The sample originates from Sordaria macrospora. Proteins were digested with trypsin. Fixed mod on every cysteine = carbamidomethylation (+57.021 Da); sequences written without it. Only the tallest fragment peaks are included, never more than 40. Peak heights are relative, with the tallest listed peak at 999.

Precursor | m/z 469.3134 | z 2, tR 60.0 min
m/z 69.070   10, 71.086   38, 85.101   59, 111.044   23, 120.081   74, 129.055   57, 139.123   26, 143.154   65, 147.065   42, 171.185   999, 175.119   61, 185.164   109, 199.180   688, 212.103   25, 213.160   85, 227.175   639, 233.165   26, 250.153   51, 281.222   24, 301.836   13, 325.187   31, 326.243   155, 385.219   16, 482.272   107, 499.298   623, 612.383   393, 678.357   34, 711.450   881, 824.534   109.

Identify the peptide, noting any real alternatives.
ILVLPNLR 0.99

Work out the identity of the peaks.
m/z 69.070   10 ?, 71.086   38 ?, 85.101   59 ?, 111.044   23 ?, 120.081   74 ?, 129.055   57 ?, 139.123   26 ?, 143.154   65 ?, 147.065   42 ?, 171.185   999 ?, 175.119   61 y1, 185.164   109 internal LV-28, 199.180   688 a2, 212.103   25 internal PN, 213.160   85 internal LV, 227.175   639 b2, 233.165   26 ?, 250.153   51 y4^2+, 281.222   24 ?, 301.836   13 ?, 325.187   31 internal LPN, 326.243   155 b3, 385.219   16 y3-17, 482.272   107 y4-17, 499.298   623 y4, 612.383   393 y5, 678.357   34 ?, 711.450   881 y6, 824.534   109 y7.